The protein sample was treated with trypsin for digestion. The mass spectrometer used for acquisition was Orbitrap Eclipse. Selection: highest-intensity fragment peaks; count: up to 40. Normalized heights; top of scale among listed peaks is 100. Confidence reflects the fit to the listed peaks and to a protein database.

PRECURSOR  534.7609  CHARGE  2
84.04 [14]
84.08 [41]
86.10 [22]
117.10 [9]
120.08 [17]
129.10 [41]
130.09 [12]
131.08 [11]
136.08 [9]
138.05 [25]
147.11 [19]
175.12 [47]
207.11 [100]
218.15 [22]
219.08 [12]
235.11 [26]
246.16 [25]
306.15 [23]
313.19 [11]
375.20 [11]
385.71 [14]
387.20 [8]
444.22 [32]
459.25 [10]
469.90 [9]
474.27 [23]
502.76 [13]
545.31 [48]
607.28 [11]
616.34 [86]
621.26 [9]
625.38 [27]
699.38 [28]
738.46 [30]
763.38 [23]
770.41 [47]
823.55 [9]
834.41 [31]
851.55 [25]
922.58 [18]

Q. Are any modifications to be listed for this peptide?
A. Reportable modification: yes; oxidation on M4.

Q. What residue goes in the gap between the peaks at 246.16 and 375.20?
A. Between the peaks lies a gap of 129.04, matching glutamate (E), for which the residue mass is 129.04.

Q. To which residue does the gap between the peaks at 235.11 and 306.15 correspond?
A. Measured gap 71.04 versus residue mass 71.04: a match to alanine (A).

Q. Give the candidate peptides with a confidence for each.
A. SFAM[Oxidation]AAVEAR
Confidence in the match: near certain, 99%

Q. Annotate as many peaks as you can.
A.
| m/z | ion |
|---|---|
| 207.11 | a(2) |
| 616.34 | y(6) |
| 545.31 | y(5) |
| 770.41 | y(8)-CH4SO |
| 175.12 | y(1) |
| 834.41 | y(8) |
| 699.38 | y(7)-CH4SO |
| 235.11 | b(2) |
| 246.16 | y(2) |
| 474.27 | y(4) |
| 763.38 | y(7) |
| 306.15 | b(3) |
| 120.08 | F immonium |
| 84.04 | E-H2O immonium |
| 502.76 | p-CH4SO++ |
| 219.08 | int(AM[Oxidation]) |
| 375.20 | y(3) |

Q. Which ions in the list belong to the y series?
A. y1, y2, y3, y4, y5, y6, y7 and y8.

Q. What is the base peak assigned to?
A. m/z 207.11, ion a(2), the first 2 residues (SF), charge 1+, minus CO.

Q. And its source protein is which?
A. Clp R domain-containing protein (KIW84_025271, A0A9D4YIS2, Pisum sativum), residues 93 to 102.